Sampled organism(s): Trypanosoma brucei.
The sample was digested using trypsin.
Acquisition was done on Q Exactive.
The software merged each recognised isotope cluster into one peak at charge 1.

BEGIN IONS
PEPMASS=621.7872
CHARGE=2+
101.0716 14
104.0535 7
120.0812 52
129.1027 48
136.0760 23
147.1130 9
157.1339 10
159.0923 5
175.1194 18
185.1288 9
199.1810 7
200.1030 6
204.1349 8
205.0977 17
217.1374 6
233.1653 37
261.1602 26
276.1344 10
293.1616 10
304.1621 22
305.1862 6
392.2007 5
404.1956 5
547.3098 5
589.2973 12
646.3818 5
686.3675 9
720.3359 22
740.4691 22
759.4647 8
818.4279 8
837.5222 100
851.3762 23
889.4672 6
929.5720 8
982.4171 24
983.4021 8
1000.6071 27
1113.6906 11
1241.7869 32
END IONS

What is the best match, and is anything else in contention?
FLMMMAVDER
How sure: high
Not ruled out: none

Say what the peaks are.
104.0535 [M immonium], 120.0812 [F immonium], 175.1194 [y1], 233.1653 [a2], 261.1602 [b2], 304.1621 [y2], 392.2007 [b3], 589.2973 [y5], 720.3359 [y6], 851.3762 [y7], 982.4171 [y8]